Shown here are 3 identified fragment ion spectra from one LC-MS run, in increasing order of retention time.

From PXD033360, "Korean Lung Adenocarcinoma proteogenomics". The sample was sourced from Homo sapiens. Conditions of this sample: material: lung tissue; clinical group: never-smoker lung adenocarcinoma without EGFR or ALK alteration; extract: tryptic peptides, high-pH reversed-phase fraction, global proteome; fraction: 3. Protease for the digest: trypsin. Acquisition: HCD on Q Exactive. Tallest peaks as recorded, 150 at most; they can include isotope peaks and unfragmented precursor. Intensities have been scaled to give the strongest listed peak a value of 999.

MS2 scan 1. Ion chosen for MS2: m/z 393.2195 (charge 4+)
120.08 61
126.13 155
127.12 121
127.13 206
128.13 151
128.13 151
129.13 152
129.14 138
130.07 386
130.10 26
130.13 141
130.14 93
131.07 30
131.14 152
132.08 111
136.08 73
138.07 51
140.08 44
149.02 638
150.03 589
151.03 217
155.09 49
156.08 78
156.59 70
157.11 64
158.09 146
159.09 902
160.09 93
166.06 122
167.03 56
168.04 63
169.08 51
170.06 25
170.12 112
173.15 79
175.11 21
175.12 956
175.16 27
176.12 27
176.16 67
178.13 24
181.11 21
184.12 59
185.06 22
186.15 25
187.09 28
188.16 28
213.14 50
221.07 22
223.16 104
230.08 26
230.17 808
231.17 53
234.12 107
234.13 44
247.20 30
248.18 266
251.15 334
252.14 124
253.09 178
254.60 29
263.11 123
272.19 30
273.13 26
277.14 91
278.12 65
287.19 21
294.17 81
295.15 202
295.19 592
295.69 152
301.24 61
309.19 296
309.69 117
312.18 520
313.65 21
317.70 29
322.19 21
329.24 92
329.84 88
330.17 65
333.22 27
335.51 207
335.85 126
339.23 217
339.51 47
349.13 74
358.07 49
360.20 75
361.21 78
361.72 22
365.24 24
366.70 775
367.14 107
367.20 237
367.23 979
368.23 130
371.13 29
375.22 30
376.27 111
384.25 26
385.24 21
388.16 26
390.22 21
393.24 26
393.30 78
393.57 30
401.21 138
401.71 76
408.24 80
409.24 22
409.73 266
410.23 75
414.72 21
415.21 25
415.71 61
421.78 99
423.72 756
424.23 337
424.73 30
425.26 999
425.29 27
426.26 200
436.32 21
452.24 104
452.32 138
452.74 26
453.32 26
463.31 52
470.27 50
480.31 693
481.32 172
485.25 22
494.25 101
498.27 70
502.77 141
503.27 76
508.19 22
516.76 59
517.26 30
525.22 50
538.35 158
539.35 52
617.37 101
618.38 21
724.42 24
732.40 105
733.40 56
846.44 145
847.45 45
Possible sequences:
1) [+229.1629]-HLHDNWILHR (confidence 0.99)
Theoretical neutral mass: 1568.8527 Da
Neutral mass: 1568.849 Da
Residues the ladder does not order: none
Interpreted peaks:
- 126.13: reporter
- 127.12: reporter
- 127.13: reporter
- 128.13: reporter
- 128.13: reporter
- 129.13: reporter
- 129.14: reporter
- 130.13: reporter
- 130.14: reporter
- 131.14: reporter
- 156.59: y2²⁺
- 157.11: y1-H2O
- 158.09: y1-NH3
- 159.09: immonium W
- 160.09: immonium W+i
- 175.12: y1
- 176.12: y1+i
- 184.12: b1²⁺
- 213.14: y3²⁺
- 223.16: int(LH-CO)
- 230.08: int(DN)
- 230.17: cleaved tag
- 231.17: cleaved tag+i
- 251.15: int(LH)
- 253.09: int(HD)
- 294.17: y2-H2O
- 295.15: y2-NH3
- 309.19: b3²⁺
- 309.69: b3²⁺+i
- 312.18: y2
- 339.23: a1
- 366.70: b4²⁺
- 367.14: int(HDN)
- 367.20: b4²⁺+i
- 367.23: b1
- 368.23: b1+i
- 408.24: y3-NH3
- 409.24: y3-NH3+i
- 414.72: b5-H2O²⁺
- 415.21: b5-NH3²⁺
- 423.72: b5²⁺
- 424.23: b5²⁺+i
- 424.73: b5²⁺+2i
- 425.26: y3
- 426.26: y3+i
- 452.32: a2
- 453.32: a2+i
- 480.31: b2
- 481.32: b2+i
- 516.76: b6²⁺
- 517.26: b6²⁺+i
- 538.35: y4
- 539.35: y4+i
- 617.37: b3
- 618.38: b3+i
- 724.42: y5
- 732.40: b4
- 733.40: b4+i
- 846.44: b5
- 847.45: b5+i

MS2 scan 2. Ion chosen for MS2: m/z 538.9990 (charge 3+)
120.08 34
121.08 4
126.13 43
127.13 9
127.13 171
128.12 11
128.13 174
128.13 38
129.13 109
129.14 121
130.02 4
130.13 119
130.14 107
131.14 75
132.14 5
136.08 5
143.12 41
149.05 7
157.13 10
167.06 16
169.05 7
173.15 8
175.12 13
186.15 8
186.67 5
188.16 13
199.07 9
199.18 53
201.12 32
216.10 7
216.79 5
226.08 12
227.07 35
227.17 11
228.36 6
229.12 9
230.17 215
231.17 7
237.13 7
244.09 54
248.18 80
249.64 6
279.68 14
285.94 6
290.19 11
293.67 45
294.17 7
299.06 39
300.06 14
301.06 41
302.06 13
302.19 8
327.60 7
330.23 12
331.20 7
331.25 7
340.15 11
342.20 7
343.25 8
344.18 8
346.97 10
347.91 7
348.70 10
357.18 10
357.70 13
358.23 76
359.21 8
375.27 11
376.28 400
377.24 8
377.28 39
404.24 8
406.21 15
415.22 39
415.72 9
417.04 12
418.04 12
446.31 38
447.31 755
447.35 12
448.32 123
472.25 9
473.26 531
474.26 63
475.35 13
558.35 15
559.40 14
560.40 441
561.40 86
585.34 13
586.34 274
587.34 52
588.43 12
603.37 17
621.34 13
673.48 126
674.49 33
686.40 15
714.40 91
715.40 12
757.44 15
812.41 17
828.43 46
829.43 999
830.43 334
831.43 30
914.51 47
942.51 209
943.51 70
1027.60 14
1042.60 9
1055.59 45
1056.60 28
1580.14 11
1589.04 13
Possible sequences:
1) [+229.1629]-QDLQDLLIAK[+229.1629] (confidence 0.99)
Theoretical neutral mass: 1613.9758 Da
Source protein: Cingulin-like protein 1 (CGNL1, Q0VF96)
Location: 737-746
Species: Homo sapiens
Neutral mass: 1613.975 Da
Residues the ladder does not order: none
Interpreted peaks:
- 126.13: reporter
- 127.13: reporter
- 127.13: reporter
- 128.12: reporter
- 128.13: reporter
- 128.13: reporter
- 129.13: reporter
- 129.14: reporter
- 130.13: reporter
- 130.14: reporter
- 131.14: reporter
- 132.14: reporter+i
- 199.18: int(LL-CO)
- 201.12: int(DL-CO)
- 216.10: int(QD-CO)
- 227.17: int(LL)
- 229.12: int(DL)
- 230.17: cleaved tag
- 231.17: cleaved tag+i
- 244.09: int(QD)
- 330.23: a1
- 342.20: int(DLL)
- 357.18: int(DLQ)
- 358.23: b1
- 376.28: y1
- 377.28: y1+i
- 447.31: y2
- 448.32: y2+i
- 473.26: b2
- 474.26: b2+i
- 558.35: a3
- 560.40: y3
- 561.40: y3+i
- 586.34: b3
- 587.34: b3+i
- 673.48: y4
- 674.49: y4+i
- 686.40: a4
- 714.40: b4
- 715.40: b4+i
- 812.41: b5-NH3
- 829.43: b5
- 830.43: b5+i
- 831.43: b5+2i
- 914.51: a6
- 942.51: b6
- 943.51: b6+i
- 1027.60: a7
- 1055.59: b7
- 1056.60: b7+i

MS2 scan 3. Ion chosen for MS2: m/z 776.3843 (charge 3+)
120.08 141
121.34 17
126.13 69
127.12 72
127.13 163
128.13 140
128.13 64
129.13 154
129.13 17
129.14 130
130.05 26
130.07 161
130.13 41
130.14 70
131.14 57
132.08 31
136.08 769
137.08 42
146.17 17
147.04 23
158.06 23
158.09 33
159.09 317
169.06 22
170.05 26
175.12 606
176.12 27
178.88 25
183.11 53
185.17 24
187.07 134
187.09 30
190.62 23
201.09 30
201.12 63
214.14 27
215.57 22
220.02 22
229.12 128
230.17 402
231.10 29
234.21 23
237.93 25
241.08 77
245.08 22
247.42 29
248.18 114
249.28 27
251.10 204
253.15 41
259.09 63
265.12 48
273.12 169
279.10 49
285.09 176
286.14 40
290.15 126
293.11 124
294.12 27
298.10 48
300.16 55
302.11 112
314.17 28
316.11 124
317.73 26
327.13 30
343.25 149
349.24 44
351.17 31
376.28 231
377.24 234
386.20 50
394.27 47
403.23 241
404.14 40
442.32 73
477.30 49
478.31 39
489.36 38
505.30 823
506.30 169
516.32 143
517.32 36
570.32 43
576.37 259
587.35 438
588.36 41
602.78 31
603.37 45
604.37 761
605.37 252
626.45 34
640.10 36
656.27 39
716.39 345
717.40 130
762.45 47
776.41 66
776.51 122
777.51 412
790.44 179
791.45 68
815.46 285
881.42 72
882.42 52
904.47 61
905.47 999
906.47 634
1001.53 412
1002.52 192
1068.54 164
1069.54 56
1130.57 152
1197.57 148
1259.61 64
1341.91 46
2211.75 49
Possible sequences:
1) [+229.1629]-FQVWDYEEGEVEALLDR (confidence 0.99)
Theoretical neutral mass: 2326.1320 Da
Source protein: 5-hydroxymethyl-dUMP N-hydrolase (DNPH1, O43598)
Location: 140-156
Species: Homo sapiens
Neutral mass: 2326.131 Da
Residues the ladder does not order: G9-E10
Interpreted peaks:
- 120.08: immonium F
- 126.13: reporter
- 127.12: reporter
- 127.13: reporter
- 128.13: reporter
- 128.13: reporter
- 129.13: reporter
- 129.13: reporter
- 129.14: reporter
- 130.13: reporter
- 130.14: reporter
- 131.14: reporter
- 136.08: immonium Y
- 137.08: immonium Y+i
- 158.09: y1-NH3
- 159.09: immonium W
- 169.06: int(EG-H2O)
- 175.12: y1
- 176.12: y1+i
- 187.07: int(EG)
- 201.09: int(EA)
- 201.12: int(EV-CO)
- 229.12: int(EV)
- 230.17: cleaved tag
- 231.10: int(EE-CO)
- 241.08: int(EE-H2O)
- 251.10: int(DY-CO)
- 259.09: int(EE)
- 265.12: int(YE-CO)
- 273.12: y2-NH3
- 279.10: int(DY)
- 286.14: int(GEV)
- 290.15: y2
- 293.11: int(YE)
- 294.12: int(YE)+i
- 298.10: int(EEG-H2O)
- 300.16: int(VEA)
- 302.11: int(WD)
- 314.17: int(EAL)
- 316.11: int(EEG)
- 349.24: a1
- 377.24: b1
- 386.20: y3-NH3
- 403.23: y3
- 477.30: a2
- 505.30: b2
- 506.30: b2+i
- 516.32: y4
- 517.32: y4+i
- 570.32: y5-NH3
- 576.37: a3
- 587.35: y5
- 588.36: y5+i
- 604.37: b3
- 605.37: b3+i
- 716.39: y6
- 717.40: y6+i
- 762.45: a4
- 790.44: b4
- 791.45: b4+i
- 815.46: y7
- 905.47: b5
- 906.47: b5+i
- 1001.53: y9
- 1068.54: b6
- 1069.54: b6+i
- 1130.57: y10
- 1197.57: b7
- 1259.61: y11